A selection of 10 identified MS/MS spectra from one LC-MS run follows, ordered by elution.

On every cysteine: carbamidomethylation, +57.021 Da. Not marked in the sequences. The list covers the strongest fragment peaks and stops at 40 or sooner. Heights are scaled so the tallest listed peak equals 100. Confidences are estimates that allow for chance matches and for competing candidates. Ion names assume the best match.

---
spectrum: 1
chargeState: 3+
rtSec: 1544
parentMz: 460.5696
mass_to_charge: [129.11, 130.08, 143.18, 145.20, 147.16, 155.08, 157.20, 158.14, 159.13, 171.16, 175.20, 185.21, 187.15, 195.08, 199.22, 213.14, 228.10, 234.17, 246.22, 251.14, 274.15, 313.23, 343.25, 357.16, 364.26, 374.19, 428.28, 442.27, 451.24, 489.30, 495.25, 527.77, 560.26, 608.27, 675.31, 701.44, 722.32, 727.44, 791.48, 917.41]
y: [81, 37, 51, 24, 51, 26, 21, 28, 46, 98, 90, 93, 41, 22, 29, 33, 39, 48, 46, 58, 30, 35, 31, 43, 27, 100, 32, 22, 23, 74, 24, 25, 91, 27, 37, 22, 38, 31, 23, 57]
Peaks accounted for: {"175.20": "y(1) +R", "246.22": "y(2) +A", "374.19": "y(3) +Q", "489.30": "y(4) +D", "560.26": "y(5) +A", "675.31": "y(6) +D", "917.41": "y(9) +GNA", "527.77": "y(10)²⁺ +H", "213.14": "b(2) +VL", "157.20": "y(1)-H2O", "158.14": "y(1)-NH3", "228.10": "y(2)-H2O", "195.08": "b(2)-H2O", "185.21": "a(2)"}
Proposed peptide: VLLHGNADADQAR
Reliability: 0.99
Modified residues: none
Monoisotopic mass: 1378.6953 Da
Backbone bonds with an ion: 9 of 12
Protein match: Insulin-degrading enzyme (AB1Y20_006018, A0AB34J1H0)
Residues: 725-737

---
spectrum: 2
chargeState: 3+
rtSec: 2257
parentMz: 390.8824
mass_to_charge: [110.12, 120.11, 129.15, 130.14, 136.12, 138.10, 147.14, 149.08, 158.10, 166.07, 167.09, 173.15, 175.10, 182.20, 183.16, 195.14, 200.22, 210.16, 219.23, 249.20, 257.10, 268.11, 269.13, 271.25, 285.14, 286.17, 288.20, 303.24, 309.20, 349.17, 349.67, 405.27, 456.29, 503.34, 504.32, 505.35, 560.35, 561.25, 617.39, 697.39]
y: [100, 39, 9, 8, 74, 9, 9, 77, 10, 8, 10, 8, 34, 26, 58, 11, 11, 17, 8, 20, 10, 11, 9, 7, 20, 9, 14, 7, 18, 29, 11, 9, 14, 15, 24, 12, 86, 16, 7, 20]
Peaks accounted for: {"175.10": "y(1) +R", "303.24": "y(2) +Q", "503.34": "y(4) +SL", "560.35": "y(5) +G", "697.39": "y(6) +H", "349.17": "y(6)²⁺", "158.10": "y(1)-NH3", "285.14": "y(2)-H2O", "210.16": "b(2)-H2O", "309.20": "b(3)-H2O", "456.29": "b(4)-H2O", "200.22": "a(2)", "110.12": "immonium H", "120.11": "immonium F", "561.25": "y(5)+i"}
Proposed peptide: QVVFHGSLQR
Reliability: 0.99
Modified residues: none
Monoisotopic mass: 1169.6305 Da
Backbone bonds with an ion: 5 of 9
Protein match: PH domain-containing protein (AB1Y20_004826, A0AB34IZV7)
Residues: 101-110

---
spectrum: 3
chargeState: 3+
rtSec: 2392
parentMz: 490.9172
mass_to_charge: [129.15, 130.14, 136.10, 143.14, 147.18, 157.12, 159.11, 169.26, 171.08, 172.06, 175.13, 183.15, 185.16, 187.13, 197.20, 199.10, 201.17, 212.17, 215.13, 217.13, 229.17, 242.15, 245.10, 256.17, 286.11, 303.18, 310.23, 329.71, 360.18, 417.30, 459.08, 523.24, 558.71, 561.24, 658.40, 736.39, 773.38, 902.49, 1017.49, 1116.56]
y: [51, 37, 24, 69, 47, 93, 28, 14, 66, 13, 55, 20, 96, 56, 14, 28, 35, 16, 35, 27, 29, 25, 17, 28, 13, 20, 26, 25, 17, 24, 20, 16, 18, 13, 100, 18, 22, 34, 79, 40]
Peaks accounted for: {"175.13": "y(1) +R", "303.18": "y(2) +K", "217.13": "y(3)²⁺ +E", "561.24": "y(4) +E", "658.40": "y(5) +P", "329.71": "y(5)²⁺", "773.38": "y(6) +D", "902.49": "y(7) +E", "1017.49": "y(8) +D", "1116.56": "y(9) +V", "558.71": "y(9)²⁺", "185.16": "b(2) +LA", "256.17": "b(3) +A", "157.12": "a(2) or y(1)-H2O"}
Proposed peptide: LAAVVDEDPEEKR
Reliability: 0.99
Modified residues: none
Monoisotopic mass: 1469.7362 Da
Backbone bonds with an ion: 11 of 12
Protein match: ATP-dependent transporter ycf16 (AB1Y20_014080, A0AB34IGX6)
Residues: 610-622

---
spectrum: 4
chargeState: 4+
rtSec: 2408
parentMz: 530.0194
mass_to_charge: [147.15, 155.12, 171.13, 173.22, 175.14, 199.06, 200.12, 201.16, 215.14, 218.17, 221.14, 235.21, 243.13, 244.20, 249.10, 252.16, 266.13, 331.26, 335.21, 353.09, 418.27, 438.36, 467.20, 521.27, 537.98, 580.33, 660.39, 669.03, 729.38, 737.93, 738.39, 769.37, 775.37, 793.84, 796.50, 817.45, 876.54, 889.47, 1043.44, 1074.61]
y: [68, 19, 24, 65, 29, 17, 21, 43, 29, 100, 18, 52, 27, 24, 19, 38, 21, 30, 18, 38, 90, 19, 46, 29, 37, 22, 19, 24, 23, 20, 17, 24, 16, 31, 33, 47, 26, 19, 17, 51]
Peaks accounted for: {"147.15": "y(1) +K", "218.17": "y(2) +A", "331.26": "y(3) +I", "418.27": "y(4) +S", "266.13": "y(5)²⁺ +L", "660.39": "y(6) +E", "876.54": "y(8) +SE", "1074.61": "y(10) +PT", "537.98": "y(10)²⁺", "769.37": "y(14)²⁺", "669.03": "y(18)³⁺", "201.16": "b(2) +LS", "580.33": "b(5) +QHN", "1043.44": "b(9)", "729.38": "b(13)²⁺", "793.84": "b(14)²⁺ +E", "200.12": "y(2)-H2O", "889.47": "b(8)-NH3", "173.22": "a(2)"}
Proposed peptide: LSQHNPTQHPTSEELSIAK
Reliability: 0.99
Modified residues: none
Monoisotopic mass: 2116.0549 Da
Backbone bonds with an ion: 11 of 18
Protein match: Small COPII coat GTPase SAR1 (AB1Y20_008458, A0AB34IT72)
Residues: 45-63

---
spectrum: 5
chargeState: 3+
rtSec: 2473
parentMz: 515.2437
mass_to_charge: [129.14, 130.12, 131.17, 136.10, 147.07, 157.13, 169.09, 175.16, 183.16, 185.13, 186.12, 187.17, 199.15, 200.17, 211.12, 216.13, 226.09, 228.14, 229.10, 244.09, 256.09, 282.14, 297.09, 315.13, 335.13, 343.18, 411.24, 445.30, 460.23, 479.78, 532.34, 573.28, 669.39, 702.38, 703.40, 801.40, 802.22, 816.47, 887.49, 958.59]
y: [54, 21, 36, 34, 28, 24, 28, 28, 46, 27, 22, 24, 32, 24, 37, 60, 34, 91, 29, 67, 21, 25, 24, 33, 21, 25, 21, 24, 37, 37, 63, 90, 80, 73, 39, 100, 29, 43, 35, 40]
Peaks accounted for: {"175.16": "y(1) +R", "445.30": "y(4) +AQA", "532.34": "y(5) +S", "669.39": "y(6) +H", "335.13": "y(6)²⁺", "816.47": "y(7) +F", "887.49": "y(8) +A", "958.59": "y(9) +A", "479.78": "y(9)²⁺", "244.09": "b(2) +NE", "315.13": "b(3) +A", "157.13": "y(1)-H2O", "228.14": "y(2)-H2O", "226.09": "b(2)-H2O", "297.09": "b(3)-H2O", "216.13": "a(2)"}
Proposed peptide: NEADGVAAFHSAQAR
Reliability: 0.99
Modified residues: none
Monoisotopic mass: 1542.7175 Da
Backbone bonds with an ion: 9 of 14
Protein match: LOV domain-containing protein (AB1Y20_009768, A0AB34K2J2)
Residues: 1054-1068

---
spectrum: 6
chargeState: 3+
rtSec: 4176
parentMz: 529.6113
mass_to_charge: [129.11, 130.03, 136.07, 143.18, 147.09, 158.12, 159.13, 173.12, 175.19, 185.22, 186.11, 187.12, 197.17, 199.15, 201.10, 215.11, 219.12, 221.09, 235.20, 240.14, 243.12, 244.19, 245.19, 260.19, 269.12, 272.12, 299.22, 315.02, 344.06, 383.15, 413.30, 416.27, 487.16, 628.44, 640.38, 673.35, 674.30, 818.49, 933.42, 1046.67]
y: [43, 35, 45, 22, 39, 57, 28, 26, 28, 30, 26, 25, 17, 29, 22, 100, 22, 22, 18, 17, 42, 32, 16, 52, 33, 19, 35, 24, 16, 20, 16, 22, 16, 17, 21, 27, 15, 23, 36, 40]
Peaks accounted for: {"147.09": "y(1) +K", "260.19": "y(2) +L", "818.49": "y(7)", "933.42": "y(8) +D", "1046.67": "y(9) +L", "243.12": "b(2) +LE", "129.11": "y(1)-H2O", "215.11": "a(2)"}
Proposed peptide: LENALLDADEKDLK
Reliability: 0.90
Modified residues: none
Monoisotopic mass: 1585.8199 Da
Backbone bonds with an ion: 6 of 13
Protein match: non-specific serine/threonine protein kinase (AB1Y20_006682, A0AB34J0D7)
Residues: 158-171

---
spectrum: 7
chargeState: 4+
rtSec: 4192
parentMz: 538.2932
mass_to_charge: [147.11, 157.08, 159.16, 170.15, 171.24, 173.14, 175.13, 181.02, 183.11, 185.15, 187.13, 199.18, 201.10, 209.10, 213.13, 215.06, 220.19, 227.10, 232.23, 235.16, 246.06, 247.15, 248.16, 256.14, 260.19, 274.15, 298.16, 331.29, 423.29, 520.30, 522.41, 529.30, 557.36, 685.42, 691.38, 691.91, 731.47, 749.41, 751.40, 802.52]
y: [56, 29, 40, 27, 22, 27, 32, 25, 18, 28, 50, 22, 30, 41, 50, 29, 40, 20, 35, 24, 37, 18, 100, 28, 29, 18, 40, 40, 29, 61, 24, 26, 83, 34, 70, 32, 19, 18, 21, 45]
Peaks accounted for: {"147.11": "y(1) +K", "260.19": "y(2) +L", "331.29": "y(3) +A", "557.36": "y(5) +PE", "685.42": "y(6) +K", "691.38": "y(13)²⁺", "248.16": "b(2) +SC", "220.19": "a(2)"}
Proposed peptide: SCVTLAHPTLGTNLKPEALK
Reliability: 0.90
Modified residues: only the fixed ones
Monoisotopic mass: 2149.1565 Da
Backbone bonds with an ion: 7 of 19

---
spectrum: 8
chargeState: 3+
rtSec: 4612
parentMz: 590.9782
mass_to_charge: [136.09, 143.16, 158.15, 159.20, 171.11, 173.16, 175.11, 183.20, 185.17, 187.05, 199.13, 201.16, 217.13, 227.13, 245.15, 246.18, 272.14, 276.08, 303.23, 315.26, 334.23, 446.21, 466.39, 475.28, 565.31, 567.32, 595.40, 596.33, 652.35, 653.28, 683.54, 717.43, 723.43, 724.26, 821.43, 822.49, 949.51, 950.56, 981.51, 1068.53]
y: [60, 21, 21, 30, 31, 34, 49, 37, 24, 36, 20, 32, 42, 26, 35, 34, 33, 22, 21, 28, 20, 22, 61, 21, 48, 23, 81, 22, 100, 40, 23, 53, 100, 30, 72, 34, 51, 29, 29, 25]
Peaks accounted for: {"175.11": "y(1) +R", "303.23": "y(3) +AG", "565.31": "y(5) +VY", "652.35": "y(6) +S", "723.43": "y(7) +A", "595.40": "b(5)", "821.43": "b(7) +PE", "949.51": "b(8) +Q", "475.28": "b(8)²⁺", "158.15": "y(1)-NH3", "201.16": "a(2)", "567.32": "a(5)", "466.39": "y(4) or b(8)-H2O²⁺", "136.09": "immonium Y", "596.33": "b(5)+i", "653.28": "y(6)+i", "724.26": "y(7)+i"}
Proposed peptide: MPRPLPEQVASVYAGR
Reliability: 0.99
Modified residues: none
Monoisotopic mass: 1769.9247 Da
Backbone bonds with an ion: 8 of 15
Protein match: 50S ribosomal protein L17 (AB1Y20_016756, A0AB34IC79)
Residues: 178-193

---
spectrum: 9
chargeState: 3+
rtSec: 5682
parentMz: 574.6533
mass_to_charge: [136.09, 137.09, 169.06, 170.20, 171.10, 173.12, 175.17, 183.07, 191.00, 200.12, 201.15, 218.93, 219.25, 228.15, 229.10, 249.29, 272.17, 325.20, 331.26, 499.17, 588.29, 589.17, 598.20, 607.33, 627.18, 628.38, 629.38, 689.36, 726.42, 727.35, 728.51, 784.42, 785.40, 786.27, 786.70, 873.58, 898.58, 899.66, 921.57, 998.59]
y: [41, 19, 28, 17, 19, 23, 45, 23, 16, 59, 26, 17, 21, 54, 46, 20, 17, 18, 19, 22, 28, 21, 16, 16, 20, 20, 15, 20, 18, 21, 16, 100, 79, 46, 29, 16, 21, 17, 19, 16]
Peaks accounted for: {"175.17": "y(1) +R", "588.29": "y(5)", "784.42": "y(7) +PV", "499.17": "y(9)²⁺ +VL", "228.15": "b(2) +NL", "627.18": "b(6)", "726.42": "b(7) +V", "272.17": "y(2)-H2O", "200.12": "a(2)"}
Proposed peptide: NLEAQAVVLPVQLGDR
Reliability: 0.90
Modified residues: none
Monoisotopic mass: 1720.9472 Da
Backbone bonds with an ion: 6 of 15

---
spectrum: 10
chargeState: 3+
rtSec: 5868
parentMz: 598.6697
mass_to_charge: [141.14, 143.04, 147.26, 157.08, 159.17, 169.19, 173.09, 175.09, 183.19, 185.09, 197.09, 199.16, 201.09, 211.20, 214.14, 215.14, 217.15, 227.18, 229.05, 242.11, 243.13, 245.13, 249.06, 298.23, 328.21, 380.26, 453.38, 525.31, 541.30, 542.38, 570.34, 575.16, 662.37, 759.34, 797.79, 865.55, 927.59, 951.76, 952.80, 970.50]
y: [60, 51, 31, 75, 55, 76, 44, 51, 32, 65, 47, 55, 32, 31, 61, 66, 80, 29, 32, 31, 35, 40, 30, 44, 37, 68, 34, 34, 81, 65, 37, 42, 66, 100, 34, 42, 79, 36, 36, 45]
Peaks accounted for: {"147.26": "y(1) +K", "575.16": "y(7)", "662.37": "y(8) +S", "759.34": "y(9) +P", "380.26": "y(9)²⁺", "927.59": "y(11) +PA", "243.13": "b(2) +EI", "570.34": "b(5) +LDV", "227.18": "b(4)-H2O²⁺", "215.14": "a(2)", "328.21": "a(3)"}
Proposed peptide: EILDVILAPAPSGGSGVAK
Reliability: 0.90
Modified residues: none
Monoisotopic mass: 1792.9935 Da
Backbone bonds with an ion: 7 of 18
Protein match: NAD(P) transhydrogenase, mitochondrial (AB1Y20_001722, A0AB34K939)
Residues: 894-912

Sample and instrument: The sample under study is from Prymnesium parvum. Cleavage enzyme: trypsin. Recorded with HCD fragmentation (instrument: Orbitrap Fusion). Expect fragment mass errors of up to 0.5 m/z.